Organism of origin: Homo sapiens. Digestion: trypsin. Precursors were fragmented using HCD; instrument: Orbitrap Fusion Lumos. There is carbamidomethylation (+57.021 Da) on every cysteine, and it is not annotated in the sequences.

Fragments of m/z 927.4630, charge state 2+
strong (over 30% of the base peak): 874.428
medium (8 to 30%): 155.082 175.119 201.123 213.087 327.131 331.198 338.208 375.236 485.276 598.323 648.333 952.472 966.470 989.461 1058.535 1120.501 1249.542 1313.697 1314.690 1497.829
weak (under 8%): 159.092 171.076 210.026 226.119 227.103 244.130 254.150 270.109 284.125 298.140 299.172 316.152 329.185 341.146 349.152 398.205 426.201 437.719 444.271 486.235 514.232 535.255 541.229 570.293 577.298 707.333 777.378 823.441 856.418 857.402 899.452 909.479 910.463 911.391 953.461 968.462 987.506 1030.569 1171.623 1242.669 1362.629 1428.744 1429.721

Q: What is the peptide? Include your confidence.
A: PDNVDAALALPAHSYSGR
Certainty: 0.99
Also possible: -

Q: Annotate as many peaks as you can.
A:
175.12	y(1)
777.38	y(7)
874.43	y(8)
987.51	y(9)
1058.54	y(10)
1171.62	y(11)
1242.67	y(12)
1313.70	y(13)
1428.74	y(14)
213.09	b(2)
327.13	b(3)
426.20	b(4)
541.23	b(5)
856.42	y(8)-H2O
857.40	y(8)-NH3
577.30	y(11)-H2O²⁺
398.21	a(4)

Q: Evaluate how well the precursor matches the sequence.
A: Calculated m/z: 927.4607; error: +2.5 ppm.

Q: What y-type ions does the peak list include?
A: y1, y7, y8, y9, y10, y11, y12, y13 and y14.